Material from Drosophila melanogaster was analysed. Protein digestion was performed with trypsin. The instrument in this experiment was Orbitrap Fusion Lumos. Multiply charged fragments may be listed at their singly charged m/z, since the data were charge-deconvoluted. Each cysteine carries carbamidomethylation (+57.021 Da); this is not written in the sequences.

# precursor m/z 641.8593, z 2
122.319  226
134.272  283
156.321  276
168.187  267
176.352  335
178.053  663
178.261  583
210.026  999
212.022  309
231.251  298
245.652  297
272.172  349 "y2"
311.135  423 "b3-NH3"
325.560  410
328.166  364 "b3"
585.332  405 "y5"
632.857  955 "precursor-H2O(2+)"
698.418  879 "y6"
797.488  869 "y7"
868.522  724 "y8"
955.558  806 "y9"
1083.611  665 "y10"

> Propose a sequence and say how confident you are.
  QAQSAVLEAIPR, 0.99

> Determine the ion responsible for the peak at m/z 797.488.
The ion y7 accounts for m/z 797.488: the last 7 residues (VLEAIPR), charge 1+.

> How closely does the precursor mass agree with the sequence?
theoretical_mz=641.8593; error=0.0 ppm.

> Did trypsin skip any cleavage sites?
Missed sites: 0.